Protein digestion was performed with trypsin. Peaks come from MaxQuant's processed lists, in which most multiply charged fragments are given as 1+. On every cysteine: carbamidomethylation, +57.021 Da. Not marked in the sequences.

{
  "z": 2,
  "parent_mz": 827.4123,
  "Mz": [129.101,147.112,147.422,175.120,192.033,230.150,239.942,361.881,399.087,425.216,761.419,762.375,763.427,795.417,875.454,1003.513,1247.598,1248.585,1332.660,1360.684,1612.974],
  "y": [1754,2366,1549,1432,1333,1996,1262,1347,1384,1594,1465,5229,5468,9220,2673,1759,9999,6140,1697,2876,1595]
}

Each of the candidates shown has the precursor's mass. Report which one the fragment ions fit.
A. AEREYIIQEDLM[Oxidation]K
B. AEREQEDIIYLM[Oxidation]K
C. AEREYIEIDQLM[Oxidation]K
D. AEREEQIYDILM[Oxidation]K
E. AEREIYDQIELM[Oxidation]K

Answer: A

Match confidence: 99%
Matched peaks:
147.11 → y_1
762.38 → b_6
875.45 → b_7
1003.51 → b_8
1247.60 → b_10
1360.68 → b_11
129.10 → y_1-H2O
230.15 → y_2-CH4SO